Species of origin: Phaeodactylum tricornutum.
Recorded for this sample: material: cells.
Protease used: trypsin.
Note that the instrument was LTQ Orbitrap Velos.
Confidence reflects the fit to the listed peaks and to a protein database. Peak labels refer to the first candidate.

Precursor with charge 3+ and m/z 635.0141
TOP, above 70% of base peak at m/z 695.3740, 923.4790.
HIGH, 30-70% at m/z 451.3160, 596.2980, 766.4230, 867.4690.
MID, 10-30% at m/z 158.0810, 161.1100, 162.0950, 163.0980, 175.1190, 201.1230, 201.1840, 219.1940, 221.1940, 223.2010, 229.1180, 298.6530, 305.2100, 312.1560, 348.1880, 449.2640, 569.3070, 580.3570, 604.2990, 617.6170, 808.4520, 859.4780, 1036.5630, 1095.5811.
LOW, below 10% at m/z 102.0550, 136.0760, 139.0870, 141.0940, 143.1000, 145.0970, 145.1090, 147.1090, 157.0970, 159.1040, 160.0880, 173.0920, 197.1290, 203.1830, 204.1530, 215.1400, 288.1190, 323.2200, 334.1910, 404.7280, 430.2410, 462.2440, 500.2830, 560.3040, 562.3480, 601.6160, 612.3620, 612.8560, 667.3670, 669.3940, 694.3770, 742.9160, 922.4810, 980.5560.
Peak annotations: y1 +K(+304.21) 451.3160 | y2 +E 580.3570 | y4 +AD 766.4230 | y5 +T 867.4690 | y6 +I 980.5560 | y7 +D 1095.5811 | b2 +(+304.21)-SG 449.2640 | b3 +M(+15.99) 596.2980 | b4 +V 695.3740 | b5 +L 808.4520 | b6 +D 923.4790 | b7 +I 1036.5630 | y2-H2O 562.3480 | b6-CH4SO 859.4780 | int TA-CO 145.0970 | int TA 173.0920 | int IT-H2O 197.1290 | int LD-CO 201.1230 | int IT 215.1400 | int LD 229.1180 | int TAD 288.1190 | imm. E 102.0550 | whole tag 305.2100
First choice: (+304.21)-SGM(+15.99)VLDITADEK(+304.21) (prob. 0.99)
Monoisotopic mass: 1902.0230 Da
Intensity explained: 59%
Backbone bonds with an ion: 9 of 11